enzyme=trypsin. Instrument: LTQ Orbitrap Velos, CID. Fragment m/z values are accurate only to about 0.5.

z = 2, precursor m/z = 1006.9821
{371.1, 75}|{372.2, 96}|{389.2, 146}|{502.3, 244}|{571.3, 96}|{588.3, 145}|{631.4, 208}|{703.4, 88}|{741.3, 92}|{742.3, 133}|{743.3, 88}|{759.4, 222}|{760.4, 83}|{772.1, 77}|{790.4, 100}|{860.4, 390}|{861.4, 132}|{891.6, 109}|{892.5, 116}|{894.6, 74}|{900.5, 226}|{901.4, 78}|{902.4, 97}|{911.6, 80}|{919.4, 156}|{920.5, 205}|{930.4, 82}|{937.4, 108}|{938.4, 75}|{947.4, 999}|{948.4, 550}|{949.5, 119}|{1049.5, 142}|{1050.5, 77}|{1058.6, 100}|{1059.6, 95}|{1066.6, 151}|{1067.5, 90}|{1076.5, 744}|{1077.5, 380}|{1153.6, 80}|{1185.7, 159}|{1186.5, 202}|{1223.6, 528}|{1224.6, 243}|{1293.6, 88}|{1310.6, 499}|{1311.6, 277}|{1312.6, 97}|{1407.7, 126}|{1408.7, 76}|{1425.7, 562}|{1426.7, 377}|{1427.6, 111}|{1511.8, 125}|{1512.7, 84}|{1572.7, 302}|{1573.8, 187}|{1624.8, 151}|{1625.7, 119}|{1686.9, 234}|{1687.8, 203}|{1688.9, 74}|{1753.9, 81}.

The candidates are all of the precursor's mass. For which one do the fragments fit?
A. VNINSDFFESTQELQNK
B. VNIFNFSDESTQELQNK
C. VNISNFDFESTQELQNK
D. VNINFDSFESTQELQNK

Option D: VNINFDSFESTQELQNK. Series b and y, matched ions: 18 for A, 16 for B, 17 for C and 21 for D.

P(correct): 99%
Assigned peaks: y8 = 947.4, y9 = 1076.5, y12 = 1425.7, y8 M+1 = 948.4, y10 = 1223.6, y11 = 1310.6, y7 = 860.4, y9 M+1 = 1077.5, y12 M+1 = 1426.7, y13 = 1572.7, y11 M+1 = 1311.6, y4 = 502.3, y10 M+1 = 1224.6, y14 = 1686.9, y15++ = 900.5, y6 = 759.4, y5 = 631.4, b8-NH3 = 920.5, y14 M+1 = 1687.8, y13 M+1 = 1573.8, b8-H2O = 919.4, b9 = 1066.6, b14 = 1624.8, y3 = 389.2, b5 = 588.3, b9-NH3 = 1049.5, y6-NH3 = 742.3, y7 M+1 = 861.4, y12-H2O = 1407.7, b13 = 1511.8, b14 M+1 = 1625.7, y15-H2O++ = 891.6, b8 = 937.4, y9-H2O = 1058.6, b7 = 790.4, y3-NH3 = 372.2, b5-NH3 = 571.3, y6-H2O = 741.3, b9 M+1 = 1067.5, b6 = 703.4, y11-NH3 = 1293.6, b13 M+1 = 1512.7, y6 M+1 = 760.4, y8-NH3 = 930.4, b10 = 1153.6, b9-NH3 M+1 = 1050.5, b8 M+1 = 938.4, y3-H2O = 371.1